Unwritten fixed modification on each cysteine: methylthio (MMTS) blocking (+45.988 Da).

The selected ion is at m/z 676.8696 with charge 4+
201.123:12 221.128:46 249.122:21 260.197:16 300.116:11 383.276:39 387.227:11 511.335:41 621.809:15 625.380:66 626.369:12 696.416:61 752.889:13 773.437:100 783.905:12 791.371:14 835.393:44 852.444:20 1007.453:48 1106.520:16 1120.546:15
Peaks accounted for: internal-TF-CO = 221.128, internal-TF = 249.122, y2 = 260.197, internal-PSD = 300.116, b3 = 383.276, y7^2 = 387.227, b4 = 511.335, b5 = 625.380, b6 = 696.416, y7 = 773.437
Likeliest peptide: RIIQNAQQTFHIDHTKPSDLTIK
Match confidence: fairly confident, 90%
Also possible: none in contention
Formula: C119H194N36O36; Bonds covered: 6 of 22; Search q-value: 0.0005; Protein match: DNA-directed RNA polymerase II subunit RPB1 (RPO21, P04050); Taxon: Saccharomyces cerevisiae; Residues the ladder does not order: R1-I3, Q7-K16, P17-T21, I22-K23

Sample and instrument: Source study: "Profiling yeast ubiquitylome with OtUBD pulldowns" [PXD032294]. Sample species: Saccharomyces cerevisiae. The study tests an affinity resin built from a high-affinity ubiquitin-binding domain (OtUBD) for enriching ubiquitylated proteins from budding yeast lysates. One experiment compares OtUBD resin with a control resin under native and denaturing lysis. A second compares OtUBD-enriched ubiquitylomes of wild-type yeast with E3 ligase deletion strains (bre1Δ, pib1Δ) by label-free quantitation. The sample: material: whole cell lysate, affinity pulldown eluate; medium: YPD; time: mid-exponential phase. Proteolysis: trypsin. MS used: Q Exactive.